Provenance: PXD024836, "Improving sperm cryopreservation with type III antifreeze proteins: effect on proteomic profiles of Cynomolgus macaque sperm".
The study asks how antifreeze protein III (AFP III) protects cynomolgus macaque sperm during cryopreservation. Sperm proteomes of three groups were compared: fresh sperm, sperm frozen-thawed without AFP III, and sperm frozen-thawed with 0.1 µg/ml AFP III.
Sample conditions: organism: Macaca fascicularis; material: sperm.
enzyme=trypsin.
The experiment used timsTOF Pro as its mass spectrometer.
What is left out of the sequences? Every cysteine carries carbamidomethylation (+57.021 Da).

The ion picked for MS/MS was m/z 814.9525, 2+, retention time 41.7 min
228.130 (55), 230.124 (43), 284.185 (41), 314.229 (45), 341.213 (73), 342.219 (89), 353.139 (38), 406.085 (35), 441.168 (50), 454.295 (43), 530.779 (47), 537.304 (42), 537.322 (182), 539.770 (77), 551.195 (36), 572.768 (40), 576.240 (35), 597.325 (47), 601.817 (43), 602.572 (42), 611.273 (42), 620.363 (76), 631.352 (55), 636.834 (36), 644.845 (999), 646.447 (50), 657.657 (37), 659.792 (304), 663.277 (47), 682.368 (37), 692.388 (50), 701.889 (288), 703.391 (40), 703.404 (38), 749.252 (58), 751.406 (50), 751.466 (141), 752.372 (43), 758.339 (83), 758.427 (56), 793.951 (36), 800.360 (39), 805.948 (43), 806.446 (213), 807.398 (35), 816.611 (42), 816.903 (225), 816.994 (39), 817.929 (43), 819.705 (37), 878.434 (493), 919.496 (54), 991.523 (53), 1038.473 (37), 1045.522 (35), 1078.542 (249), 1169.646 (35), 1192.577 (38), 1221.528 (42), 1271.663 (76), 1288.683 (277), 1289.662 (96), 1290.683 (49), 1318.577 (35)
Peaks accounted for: 537.322 y4+, 878.434 y7+, 991.523 y8+, 1078.542 y9+, 539.770 y9++, 1288.683 y11+, 644.845 y11++, 228.130 b3+, 341.213 b4+, 751.466 b8+, 530.779 y9-H2O++, 1271.663 y11-NH3+, 692.388 y12-H2O++, 620.363 b7-H2O+, 805.948 parent-H2O++, 806.446 parent-NH3++
Proposed peptides:
* GGIIPISLPEDHRPK (high)
Formula: C73H121N21O21 | Error: -8.7 ppm | Share of listed intensity explained: 52% | Measured neutral mass: 1627.890 Da | Termini: one end was not made by the enzyme